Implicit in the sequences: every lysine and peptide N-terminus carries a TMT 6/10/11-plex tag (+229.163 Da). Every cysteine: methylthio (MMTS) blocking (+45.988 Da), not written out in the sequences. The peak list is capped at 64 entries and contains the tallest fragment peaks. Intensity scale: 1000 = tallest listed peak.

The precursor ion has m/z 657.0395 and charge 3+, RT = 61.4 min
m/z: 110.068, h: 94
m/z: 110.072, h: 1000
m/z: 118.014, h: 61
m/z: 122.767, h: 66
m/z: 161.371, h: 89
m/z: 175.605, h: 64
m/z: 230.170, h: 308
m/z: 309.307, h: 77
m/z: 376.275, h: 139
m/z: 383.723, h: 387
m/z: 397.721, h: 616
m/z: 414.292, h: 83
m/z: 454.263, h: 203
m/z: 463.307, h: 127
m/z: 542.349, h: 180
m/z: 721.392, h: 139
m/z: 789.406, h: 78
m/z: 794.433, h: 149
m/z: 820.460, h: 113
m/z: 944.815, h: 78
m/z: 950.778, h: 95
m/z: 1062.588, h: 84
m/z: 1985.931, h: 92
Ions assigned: 376.275 y(1) +K; 463.307 y(2) +S; 721.392 y(4) +EE; 820.460 y(5) +V; 1062.588 y(7) +LE; 414.292 b(2) +AI; 542.349 b(3) +Q; 794.433 b(5) +DH; 397.721 b(5)^2; 454.263 b(6)^2 +L; 110.072 H immonium; 230.170 intact tag
Call: AIQDHLLEVEESK
Reliability: secure
Modified residues: only the fixed ones
Chemical formula: C81[13C]8H147N19[15N]2O28
Backbone bonds with an ion: 8 of 12
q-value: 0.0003
Protein match: Nucleoprotein TPR (TPR, G1T2Y5)
Location: 323-335
Organism: Oryctolagus cuniculus
Neutral mass: 1968.097 Da
Order taken from the database: A1-I2, D4-H5, L7-E8

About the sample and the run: Species of origin: Oryctolagus cuniculus. Sample conditions: strain: New Zealand White; material: left ventricular myocardium; tmt channels: daunorubicin-treated and saline control, 3 animals each. Peptides were produced with trypsin as the protease. Spectra were acquired by HCD fragmentation; the instrument was Q Exactive.